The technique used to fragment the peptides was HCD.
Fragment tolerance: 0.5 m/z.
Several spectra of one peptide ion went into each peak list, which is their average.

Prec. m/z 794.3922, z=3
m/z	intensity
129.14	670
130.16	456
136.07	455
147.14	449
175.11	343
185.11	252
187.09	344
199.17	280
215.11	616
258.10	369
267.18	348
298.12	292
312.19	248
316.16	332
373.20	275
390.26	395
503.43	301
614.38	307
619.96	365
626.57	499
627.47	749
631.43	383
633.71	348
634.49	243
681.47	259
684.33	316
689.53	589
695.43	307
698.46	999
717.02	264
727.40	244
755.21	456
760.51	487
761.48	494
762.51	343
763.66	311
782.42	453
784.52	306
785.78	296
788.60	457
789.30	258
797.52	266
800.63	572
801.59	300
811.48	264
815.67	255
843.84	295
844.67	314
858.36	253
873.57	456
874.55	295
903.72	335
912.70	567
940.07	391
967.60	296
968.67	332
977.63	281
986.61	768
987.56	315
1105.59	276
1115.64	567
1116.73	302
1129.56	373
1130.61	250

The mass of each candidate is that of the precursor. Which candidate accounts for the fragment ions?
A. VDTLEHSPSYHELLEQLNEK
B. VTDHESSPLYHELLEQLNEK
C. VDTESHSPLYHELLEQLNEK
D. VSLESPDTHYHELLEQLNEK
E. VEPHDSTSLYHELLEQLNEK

A, peptide VDTLEHSPSYHELLEQLNEK. Looking at matched b and y ions, we get 22 for A, 16 for B, 18 for C, 17 for D and 16 for E.

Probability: 99%
Peak labels: [(698.46, "b12++"), (986.61, "y8"), (129.14, "y1-H2O"), (215.11, "b2"), (689.53, "y17+++ or b12-H2O++"), (800.63, "y13++"), (912.70, "y15++"), (1115.64, "y9"), (761.48, "y19+++"), (760.51, "y6"), (788.60, "parent-H2O+++"), (873.57, "y7"), (755.21, "b13++"), (136.07, "immonium Y"), (782.42, "b7"), (147.14, "y1"), (390.26, "y3"), (940.07, "b16++"), (631.43, "y5"), (1129.56, "b10"), (633.71, "b11++"), (187.09, "a2"), (316.16, "b3"), (987.56, "y8 isotope"), (695.43, "b6"), (1116.73, "y9 isotope"), (503.43, "y4"), (843.84, "y14++"), (874.55, "y7 isotope"), (298.12, "b3-H2O"), (373.20, "y3-NH3"), (811.48, "b14++"), (1130.61, "b10 isotope")]